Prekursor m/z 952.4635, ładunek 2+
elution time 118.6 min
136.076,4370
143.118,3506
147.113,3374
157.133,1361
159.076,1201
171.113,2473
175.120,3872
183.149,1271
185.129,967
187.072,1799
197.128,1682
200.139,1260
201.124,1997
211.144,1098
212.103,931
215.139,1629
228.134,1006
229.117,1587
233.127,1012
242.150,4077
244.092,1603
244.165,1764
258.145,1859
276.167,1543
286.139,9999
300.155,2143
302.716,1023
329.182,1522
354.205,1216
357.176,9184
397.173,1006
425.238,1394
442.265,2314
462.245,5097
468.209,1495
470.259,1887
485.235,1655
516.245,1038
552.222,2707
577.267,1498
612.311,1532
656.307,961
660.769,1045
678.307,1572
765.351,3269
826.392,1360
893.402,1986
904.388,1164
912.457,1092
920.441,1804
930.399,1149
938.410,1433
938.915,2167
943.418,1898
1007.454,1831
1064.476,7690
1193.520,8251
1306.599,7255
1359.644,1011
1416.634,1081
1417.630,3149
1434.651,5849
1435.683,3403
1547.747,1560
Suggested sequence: GIDALQLEGNQSTDWTR
How sure: 99%
Molecular formula: C80H126N24O30; Calculated monoisotopic mass: 1902.9072 Da; Precursor mass error: +2.8 ppm; Explained intensity: 65%
Fragment ions: a2 (143.118); int(AL-CO) (157.133); int(DA-CO) (159.076); b2 (171.113); y1 (175.120); int(AL) (185.129); int(DA) (187.072); int(ID-CO) (201.124); int(ID) (229.117); int(LQ) (242.150); a3 (258.145); y2 (276.167); b3 (286.139); int(IDA) (300.155); a4 (329.182); b4 (357.176); a5 (442.265); y3 (462.245); b5 (470.259); y4 (577.267); y6 (765.351); y7 (893.402); y8 (1007.454); y9 (1064.476); y10 (1193.520); y11 (1306.599); y12-H2O (1416.634); y12-NH3 (1417.630); y12 (1434.651); y13 (1547.747)

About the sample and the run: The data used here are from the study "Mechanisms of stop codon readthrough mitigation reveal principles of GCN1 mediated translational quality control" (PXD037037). Species in the dataset: Caenorhabditis elegans and Homo sapiens. Digestion protease: trypsin. Fragmentation: HCD; instrument: Q Exactive HF.